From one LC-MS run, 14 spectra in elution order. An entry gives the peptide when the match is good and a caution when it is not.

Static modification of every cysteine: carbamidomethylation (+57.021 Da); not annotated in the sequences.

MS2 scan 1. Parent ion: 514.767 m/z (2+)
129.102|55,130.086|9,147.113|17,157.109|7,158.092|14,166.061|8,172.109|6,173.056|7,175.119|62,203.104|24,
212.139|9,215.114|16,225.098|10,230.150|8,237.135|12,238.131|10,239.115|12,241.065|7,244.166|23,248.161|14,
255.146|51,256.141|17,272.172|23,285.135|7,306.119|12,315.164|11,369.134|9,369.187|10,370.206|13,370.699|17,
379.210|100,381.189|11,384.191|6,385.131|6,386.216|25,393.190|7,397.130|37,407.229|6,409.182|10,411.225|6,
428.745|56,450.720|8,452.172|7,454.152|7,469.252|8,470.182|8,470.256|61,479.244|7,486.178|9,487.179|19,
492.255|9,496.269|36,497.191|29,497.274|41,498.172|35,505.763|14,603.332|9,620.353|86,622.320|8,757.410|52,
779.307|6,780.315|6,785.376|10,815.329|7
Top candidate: GDVHGRYPK
Est. probability: 0.99
Lower-ranked matches: none close
Modified residues: none; Calculated mass: 1027.5199 Da; Specificity: one end was not made by the enzyme
Fragment annotation: 379.21 = y_6++; 620.35 = y_5; 428.75 = y_7++; 129.10 = y_1-H2O; 757.41 = y_6; 244.17 = y_2; 147.11 = y_1; 370.70 = y_6-NH3++; 505.76 = parent-H2O++; 381.19 = a_4; 409.18 = b_4; 785.38 = b_7; 603.33 = y_5-NH3; 130.09 = y_1-NH3; 173.06 = b_2; 393.19 = b_7++; 407.23 = y_3

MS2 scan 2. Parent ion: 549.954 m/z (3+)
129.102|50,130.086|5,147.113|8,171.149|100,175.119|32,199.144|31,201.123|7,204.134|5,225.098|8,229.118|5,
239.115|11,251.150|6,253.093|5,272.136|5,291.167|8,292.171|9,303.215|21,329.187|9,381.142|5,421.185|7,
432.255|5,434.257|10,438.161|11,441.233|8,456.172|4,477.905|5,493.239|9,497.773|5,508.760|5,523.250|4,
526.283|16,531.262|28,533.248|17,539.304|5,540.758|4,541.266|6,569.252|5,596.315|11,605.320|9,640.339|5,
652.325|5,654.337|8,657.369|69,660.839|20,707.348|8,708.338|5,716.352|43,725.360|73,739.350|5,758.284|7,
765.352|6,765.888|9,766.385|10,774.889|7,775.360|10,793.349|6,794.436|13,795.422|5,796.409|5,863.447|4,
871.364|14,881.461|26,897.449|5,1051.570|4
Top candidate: VVEEGT(-18.01)GISHPQEKR
Est. probability: 0.65
Lower-ranked matches: VVEE(-18.01)GTGISHPQEKR, 0.20
Fragment annotation under the best match: 171.15 = a_2; 725.36 = y_13++; 657.37 = y_5; 716.35 = y_13-H2O++; 175.12 = y_1; 199.14 = b_2; 881.46 = y_7; 303.22 = y_2; 660.84 = y_12++; 526.28 = y_9++; 794.44 = y_6; 596.32 = y_11++; 766.39 = y_14-NH3++; 765.89 = y_14-H2O++; 329.19 = y_5++; 225.10 = int(SH); 441.23 = y_7++; 774.89 = y_14++; 201.12 = int(IS); 432.26 = y_3; 497.77 = y_8++; 229.12 = int(VE); 652.33 = y_12-NH3++; 640.34 = y_5-NH3; 863.45 = y_7-H2O; 1051.57 = y_9

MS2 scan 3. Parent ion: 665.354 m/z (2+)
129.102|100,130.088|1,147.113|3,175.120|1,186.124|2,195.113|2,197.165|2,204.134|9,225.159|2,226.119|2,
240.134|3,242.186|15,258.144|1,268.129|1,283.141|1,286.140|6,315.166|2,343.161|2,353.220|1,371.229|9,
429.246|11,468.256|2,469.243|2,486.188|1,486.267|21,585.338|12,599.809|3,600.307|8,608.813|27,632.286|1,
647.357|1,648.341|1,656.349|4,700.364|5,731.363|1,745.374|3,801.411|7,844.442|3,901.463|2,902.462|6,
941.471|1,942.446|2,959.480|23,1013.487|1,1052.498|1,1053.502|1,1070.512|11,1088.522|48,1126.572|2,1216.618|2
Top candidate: IKEGTTDVGPQGK
Est. probability: 0.99
Lower-ranked matches: none close
Modified residues: none; Calculated mass: 1328.6936 Da; Species: Dicentrarchus labrax; Specificity: one end was not made by the enzyme
Fragment annotation: 129.10 = y_1-H2O; 1088.52 = y_11; 608.81 = y_12++; 959.48 = y_10; 486.27 = y_5; 242.19 = b_2; 585.34 = y_6; 1070.51 = y_11-H2O; 429.25 = y_4; 204.13 = y_2; 371.23 = b_3; 801.41 = y_8; 902.46 = y_9; 700.36 = y_7; 656.35 = parent-H2O++; 599.81 = y_12-H2O++; 240.13 = int(KE-H2O); 745.37 = b_7; 844.44 = b_8; 147.11 = y_1; 1126.57 = b_11; 1216.62 = y_12; 901.46 = b_9; 225.16 = b_2-NH3; 226.12 = int(PQ); 942.45 = y_10-NH3; 315.17 = y_3-NH3; 469.24 = y_5-NH3; 186.12 = y_2-H2O; 941.47 = y_10-H2O; 353.22 = b_3-H2O; 283.14 = int(GPQ); 258.14 = int(KE); 130.09 = y_1-NH3

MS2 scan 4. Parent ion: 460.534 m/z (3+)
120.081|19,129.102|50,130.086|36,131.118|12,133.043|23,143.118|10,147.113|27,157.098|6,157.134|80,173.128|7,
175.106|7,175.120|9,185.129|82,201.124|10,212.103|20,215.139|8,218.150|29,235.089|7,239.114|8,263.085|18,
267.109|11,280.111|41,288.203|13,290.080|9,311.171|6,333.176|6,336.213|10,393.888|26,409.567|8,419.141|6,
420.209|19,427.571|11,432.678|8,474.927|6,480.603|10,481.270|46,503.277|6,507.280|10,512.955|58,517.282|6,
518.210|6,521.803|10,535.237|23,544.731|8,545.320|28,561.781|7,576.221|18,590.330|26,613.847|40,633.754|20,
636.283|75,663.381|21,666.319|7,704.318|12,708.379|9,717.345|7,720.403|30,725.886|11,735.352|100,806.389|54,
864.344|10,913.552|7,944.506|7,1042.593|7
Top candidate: LCELCKGDCS(-18.01)R
Est. probability: 0.20
Lower-ranked matches: LCELCKGD(-18.01)CSR, 0.20
Fragment annotation under the best match: 133.04 = imm C(cam); 633.75 = y_10++; 576.22 = y_5; 704.32 = y_6; 864.34 = y_7; 175.12 = y_1; 432.68 = y_7++; 544.73 = y_9-H2O++

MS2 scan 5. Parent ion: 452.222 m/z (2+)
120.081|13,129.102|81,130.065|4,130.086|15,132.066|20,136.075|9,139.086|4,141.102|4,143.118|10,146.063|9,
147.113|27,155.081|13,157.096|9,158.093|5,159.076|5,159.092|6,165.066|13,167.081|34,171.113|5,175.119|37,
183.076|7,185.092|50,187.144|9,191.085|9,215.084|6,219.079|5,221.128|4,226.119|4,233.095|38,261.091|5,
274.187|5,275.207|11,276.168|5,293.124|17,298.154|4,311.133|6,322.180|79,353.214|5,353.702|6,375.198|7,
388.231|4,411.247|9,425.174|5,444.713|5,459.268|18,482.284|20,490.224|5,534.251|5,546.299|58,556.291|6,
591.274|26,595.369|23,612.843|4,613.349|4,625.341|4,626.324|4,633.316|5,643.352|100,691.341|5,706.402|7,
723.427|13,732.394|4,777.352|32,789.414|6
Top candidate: EMPSANVR
Est. probability: 0.99
Lower-ranked matches: none close
Modified residues: none; Calculated mass: 902.4280 Da; Species: Dicentrarchus labrax; Specificity: one end was not made by the enzyme
Fragment annotation: 643.35 = y_6; 322.18 = y_6++; 546.30 = y_5; 233.10 = a_2; 175.12 = y_1; 459.27 = y_4; 274.19 = y_2; 261.09 = b_2; 158.09 = y_1-NH3; 625.34 = y_6-H2O; 388.23 = y_3; 626.32 = y_6-NH3

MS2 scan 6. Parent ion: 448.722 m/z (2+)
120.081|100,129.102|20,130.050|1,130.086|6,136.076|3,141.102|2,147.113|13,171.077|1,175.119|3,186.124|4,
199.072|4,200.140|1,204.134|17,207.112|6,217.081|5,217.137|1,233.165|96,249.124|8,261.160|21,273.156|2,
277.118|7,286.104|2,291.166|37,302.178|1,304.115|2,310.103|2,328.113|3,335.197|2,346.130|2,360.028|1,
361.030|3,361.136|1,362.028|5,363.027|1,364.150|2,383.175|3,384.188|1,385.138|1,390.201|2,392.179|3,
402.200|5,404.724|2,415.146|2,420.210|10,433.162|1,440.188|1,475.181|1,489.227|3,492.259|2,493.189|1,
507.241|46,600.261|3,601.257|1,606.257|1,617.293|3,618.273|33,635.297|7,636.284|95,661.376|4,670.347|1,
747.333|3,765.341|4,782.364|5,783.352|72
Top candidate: LFQ(+0.98)SESGK
Est. probability: 0.99
Lower-ranked matches: none close
Modified residues: deamidation on Q3; Calculated mass: 895.4287 Da
Fragment annotation: 120.08 = imm F; 233.17 = a_2; 636.28 = y_6; 783.35 = y_7; 507.24 = y_5; 291.17 = y_3; 618.27 = y_6-H2O; 261.16 = b_2; 129.10 = y_1-H2O; 204.13 = y_2; 147.11 = y_1; 420.21 = y_4; 249.12 = int(FQ(+0.98)-CO); 277.12 = int(FQ(+0.98)); 130.09 = y_1-NH3; 217.08 = int(Q(+0.98)S); 402.20 = y_4-H2O; 186.12 = y_2-H2O; 765.34 = y_7-H2O; 199.07 = int(Q(+0.98)S-H2O); 489.23 = y_5-H2O; 383.18 = y_7-H2O++; 392.18 = y_7++; 364.15 = int(FQ(+0.98)S); 273.16 = y_3-H2O; 390.20 = b_3; 286.10 = int(SES-H2O); 304.12 = int(SES); 361.14 = int(SESG)

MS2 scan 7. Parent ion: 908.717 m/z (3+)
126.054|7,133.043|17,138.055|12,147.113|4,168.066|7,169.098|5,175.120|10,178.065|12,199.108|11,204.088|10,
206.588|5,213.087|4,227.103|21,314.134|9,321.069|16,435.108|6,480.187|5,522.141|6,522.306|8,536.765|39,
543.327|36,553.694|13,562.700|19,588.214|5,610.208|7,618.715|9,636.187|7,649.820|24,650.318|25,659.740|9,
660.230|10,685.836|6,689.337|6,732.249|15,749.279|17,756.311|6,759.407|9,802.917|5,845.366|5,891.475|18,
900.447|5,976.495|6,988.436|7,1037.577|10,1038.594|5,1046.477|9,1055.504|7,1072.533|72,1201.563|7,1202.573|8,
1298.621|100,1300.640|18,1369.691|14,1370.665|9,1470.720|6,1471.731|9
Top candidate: CCNSNLCNTETAPEPSESEPNGKK selected as M+1
Est. probability: 0.98
Lower-ranked matches: none close
Modified residues: only the fixed ones; Calculated mass: 2722.1269 Da; Species: Dicentrarchus labrax
Fragment annotation: 1298.62 = y_12; 1072.53 = y_10; 536.77 = y_10++; 543.33 = y_5; 650.32 = y_12++ M+1; 649.82 = y_12++; 227.10 = int(PE); 749.28 = b_6; 133.04 = a_1; 321.07 = b_2; 732.25 = b_6-NH3; 199.11 = int(PE-CO); 759.41 = y_7; 1471.73 = y_14 M+1; 314.13 = int(EPS); 1202.57 = y_11 M+1; 1055.50 = y_10-NH3; 636.19 = b_5; 1201.56 = y_11; 1470.72 = y_14; 522.14 = b_4; 435.11 = b_3; 169.10 = int(AP); 147.11 = y_1

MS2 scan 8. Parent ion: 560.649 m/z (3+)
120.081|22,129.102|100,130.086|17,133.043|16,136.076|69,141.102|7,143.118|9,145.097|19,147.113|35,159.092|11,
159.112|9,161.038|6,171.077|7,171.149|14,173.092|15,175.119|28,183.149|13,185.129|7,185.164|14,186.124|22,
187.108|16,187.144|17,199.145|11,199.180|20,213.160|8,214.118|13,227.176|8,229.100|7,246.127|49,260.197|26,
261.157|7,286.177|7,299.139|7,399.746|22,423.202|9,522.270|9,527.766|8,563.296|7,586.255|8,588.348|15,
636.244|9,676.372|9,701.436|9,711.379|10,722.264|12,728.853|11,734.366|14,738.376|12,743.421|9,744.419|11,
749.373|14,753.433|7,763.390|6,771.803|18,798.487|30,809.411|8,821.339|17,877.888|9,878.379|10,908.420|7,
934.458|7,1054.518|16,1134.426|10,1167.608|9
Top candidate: KSVVVLN(+0.98)GEAHIGDLK
Est. probability: 0.70
Lower-ranked matches: none close
Fragment annotation: 129.10 = y_1-H2O; 147.11 = y_1; 798.49 = b_8; 260.20 = y_2; 399.75 = b_8++; 130.09 = y_1-NH3; 1054.52 = y_10; 1167.61 = y_11; 527.77 = y_10++; 753.43 = y_7

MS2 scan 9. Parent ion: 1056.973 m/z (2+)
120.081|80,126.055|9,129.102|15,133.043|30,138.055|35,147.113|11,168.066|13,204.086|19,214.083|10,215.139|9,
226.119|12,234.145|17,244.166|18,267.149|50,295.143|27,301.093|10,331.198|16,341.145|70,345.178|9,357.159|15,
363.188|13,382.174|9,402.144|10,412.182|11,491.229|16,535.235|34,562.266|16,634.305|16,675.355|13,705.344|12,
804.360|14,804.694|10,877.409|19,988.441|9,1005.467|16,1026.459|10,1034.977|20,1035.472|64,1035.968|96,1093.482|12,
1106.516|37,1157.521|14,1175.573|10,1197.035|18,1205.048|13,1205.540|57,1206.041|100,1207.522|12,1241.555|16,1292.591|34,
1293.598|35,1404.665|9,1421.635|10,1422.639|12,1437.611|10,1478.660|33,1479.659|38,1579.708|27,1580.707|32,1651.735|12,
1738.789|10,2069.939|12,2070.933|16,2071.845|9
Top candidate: LTCSATGEWTQSDLACSPK selected as M+1
Est. probability: 0.99
Lower-ranked matches: none close
Modified residues: only the fixed ones; Calculated mass: 2110.9300 Da; Species: Dicentrarchus labrax
Fragment annotation: 1479.66 = y_13 M+1; 1106.52 = y_10; 1293.60 = y_11 M+1; 1292.59 = y_11; 1478.66 = y_13; 1580.71 = y_14 M+1; 133.04 = imm C(cam); 1579.71 = y_14; 877.41 = y_8; 244.17 = y_2; 491.23 = y_4; 562.27 = y_5; 331.20 = y_3; 1005.47 = y_9; 129.10 = y_1-H2O; 357.16 = b_3-H2O; 675.36 = y_6; 1422.64 = y_12 M+1; 147.11 = y_1; 1421.64 = y_12; 215.14 = b_2; 988.44 = y_9-NH3

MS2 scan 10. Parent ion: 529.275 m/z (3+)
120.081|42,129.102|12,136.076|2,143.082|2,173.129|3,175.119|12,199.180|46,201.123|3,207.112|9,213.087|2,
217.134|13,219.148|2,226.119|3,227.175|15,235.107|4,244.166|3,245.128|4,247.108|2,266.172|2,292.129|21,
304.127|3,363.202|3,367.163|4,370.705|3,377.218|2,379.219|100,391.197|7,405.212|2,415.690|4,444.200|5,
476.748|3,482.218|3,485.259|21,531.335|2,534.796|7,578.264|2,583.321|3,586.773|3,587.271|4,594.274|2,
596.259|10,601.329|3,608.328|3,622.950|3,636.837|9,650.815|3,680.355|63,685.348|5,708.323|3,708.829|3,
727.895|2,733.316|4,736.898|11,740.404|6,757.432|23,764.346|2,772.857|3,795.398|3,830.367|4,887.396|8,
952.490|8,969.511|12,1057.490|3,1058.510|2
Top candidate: no reliable match

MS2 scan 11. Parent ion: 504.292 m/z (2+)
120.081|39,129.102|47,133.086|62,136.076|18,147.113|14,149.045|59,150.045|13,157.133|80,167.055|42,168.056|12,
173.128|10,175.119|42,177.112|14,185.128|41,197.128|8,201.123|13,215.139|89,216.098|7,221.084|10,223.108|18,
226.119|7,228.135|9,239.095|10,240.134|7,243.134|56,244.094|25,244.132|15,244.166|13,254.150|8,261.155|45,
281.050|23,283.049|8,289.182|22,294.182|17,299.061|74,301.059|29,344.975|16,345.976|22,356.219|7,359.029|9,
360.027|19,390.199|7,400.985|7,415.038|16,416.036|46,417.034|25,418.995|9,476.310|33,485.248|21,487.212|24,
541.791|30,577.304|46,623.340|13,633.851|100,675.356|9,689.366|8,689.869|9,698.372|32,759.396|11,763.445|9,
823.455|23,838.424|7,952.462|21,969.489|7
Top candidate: ALSLSLEKF
Est. probability: 0.40
Lower-ranked matches: none close
Fragment annotation: 157.13 = a_2; 185.13 = b_2; 120.08 = imm F; 823.46 = y_7; 294.18 = y_2; 623.34 = y_5; 244.17 = a_3; 254.15 = b_3-H2O

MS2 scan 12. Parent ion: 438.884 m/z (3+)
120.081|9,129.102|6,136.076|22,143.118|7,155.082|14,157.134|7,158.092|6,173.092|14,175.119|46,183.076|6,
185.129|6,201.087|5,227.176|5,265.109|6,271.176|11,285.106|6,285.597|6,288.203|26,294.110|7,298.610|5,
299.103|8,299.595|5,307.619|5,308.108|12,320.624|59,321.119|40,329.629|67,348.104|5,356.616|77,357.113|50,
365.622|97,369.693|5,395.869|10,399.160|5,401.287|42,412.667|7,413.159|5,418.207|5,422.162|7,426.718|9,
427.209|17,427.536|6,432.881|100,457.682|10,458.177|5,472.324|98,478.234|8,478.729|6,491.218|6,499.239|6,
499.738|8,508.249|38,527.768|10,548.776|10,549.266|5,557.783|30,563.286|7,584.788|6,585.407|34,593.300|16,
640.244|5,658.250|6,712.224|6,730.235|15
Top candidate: EAVYNDIALLR + a calcium ion in place of two protons (+37.947 Da) (site open)
Est. probability: 0.90
Lower-ranked matches: none close
Fragment annotation: 432.88 = parent-H2O+++; 472.32 = y_4; 175.12 = y_1; 401.29 = y_3; 508.25 = y_8++; 585.41 = y_5; 557.78 = y_9++; 288.20 = y_2; 136.08 = imm Y; 593.30 = y_10++; 730.24 = b_6; 173.09 = a_2; 271.18 = y_2-NH3; 548.78 = y_9-H2O++; 395.87 = y_10+++; 426.72 = y_7++; 499.74 = y_8-NH3++; 157.13 = int(IA-CO); 183.08 = b_2-H2O; 185.13 = int(IA); 712.22 = b_6-H2O; 158.09 = y_1-NH3; 499.24 = y_8-H2O++; 584.79 = y_10-NH3++; 549.27 = y_9-NH3++; 369.69 = y_6++; 227.18 = int(LL); 418.21 = y_7-NH3++; 201.09 = b_2

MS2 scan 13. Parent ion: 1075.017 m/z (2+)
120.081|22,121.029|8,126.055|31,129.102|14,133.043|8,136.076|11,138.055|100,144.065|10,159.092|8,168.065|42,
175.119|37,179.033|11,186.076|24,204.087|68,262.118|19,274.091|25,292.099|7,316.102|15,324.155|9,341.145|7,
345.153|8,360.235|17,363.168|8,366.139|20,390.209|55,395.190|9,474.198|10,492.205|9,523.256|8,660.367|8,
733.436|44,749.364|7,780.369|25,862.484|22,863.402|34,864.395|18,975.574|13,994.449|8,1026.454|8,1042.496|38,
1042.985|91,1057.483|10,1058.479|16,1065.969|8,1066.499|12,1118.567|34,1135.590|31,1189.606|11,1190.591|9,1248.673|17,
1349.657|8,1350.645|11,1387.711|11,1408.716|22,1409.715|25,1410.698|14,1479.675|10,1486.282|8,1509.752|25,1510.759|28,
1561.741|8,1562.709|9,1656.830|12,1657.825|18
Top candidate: FNTEFTCLCIEPYIGKR selected as M+1
Est. probability: 0.99
Lower-ranked matches: none close
Modified residues: only the fixed ones; Calculated mass: 2147.0180 Da
Fragment annotation: 733.44 = y_6; 175.12 = y_1; 1118.57 = y_9-NH3; 1135.59 = y_9; 1510.76 = y_12 M+1; 1509.75 = y_12; 1409.72 = y_11 M+1; 862.48 = y_7; 1408.72 = y_11; 120.08 = imm F; 262.12 = b_2; 1657.83 = y_13 M+1; 1248.67 = y_10; 360.24 = y_3; 975.57 = y_8; 1656.83 = y_13; 136.08 = imm Y; 474.20 = b_4-H2O; 492.21 = b_4; 363.17 = b_3; 345.15 = b_3-H2O; 133.04 = imm C(cam)

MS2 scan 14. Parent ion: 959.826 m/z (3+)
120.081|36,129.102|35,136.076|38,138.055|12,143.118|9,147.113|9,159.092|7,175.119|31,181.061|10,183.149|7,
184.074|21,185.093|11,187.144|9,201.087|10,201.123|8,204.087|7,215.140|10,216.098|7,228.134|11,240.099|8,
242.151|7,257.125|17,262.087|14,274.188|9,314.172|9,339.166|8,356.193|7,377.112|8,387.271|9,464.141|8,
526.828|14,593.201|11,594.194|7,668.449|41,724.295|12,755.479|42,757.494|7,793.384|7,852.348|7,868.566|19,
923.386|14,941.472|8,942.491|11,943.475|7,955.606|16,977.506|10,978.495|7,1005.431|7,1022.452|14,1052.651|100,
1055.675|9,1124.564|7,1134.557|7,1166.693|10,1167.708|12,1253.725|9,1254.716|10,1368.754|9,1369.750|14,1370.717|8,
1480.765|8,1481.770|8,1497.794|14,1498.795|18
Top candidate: NM(+15.99)DSFIQAVQQVEDSNPSLSPLALVR selected as M+3
Est. probability: 0.90
Lower-ranked matches: none close
Modified residues: oxidation on M2; Calculated mass: 2873.4229 Da; Species: Dicentrarchus labrax
Fragment annotation: 1052.65 = y_10; 755.48 = y_7; 668.45 = y_6; 120.08 = imm F; 175.12 = y_1; 868.57 = y_8; 1498.80 = y_14 M+1; 257.13 = int(QQ); 955.61 = y_9; 1022.45 = b_9; 526.83 = y_10++; 1497.79 = y_14; 262.09 = b_2; 1369.75 = y_13 M+1; 923.39 = b_8; 724.30 = b_6; 593.20 = b_5-H2O; 228.13 = int(VQ); 185.09 = int(PS); 1166.69 = y_11; 1368.75 = y_13; 387.27 = y_3; 274.19 = y_2; 1253.73 = y_12; 1481.77 = y_14-NH3 M+1; 201.12 = int(SL); 377.11 = b_3; 464.14 = b_4; 1480.77 = y_14-NH3; 852.35 = b_7; 242.15 = int(IQ); 1005.43 = b_9-NH3; 356.19 = int(VQQ); 594.19 = b_5-NH3

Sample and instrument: The sample is from Dicentrarchus labrax. Digestion protease: trypsin. Which instrument? Orbitrap Exploris 480.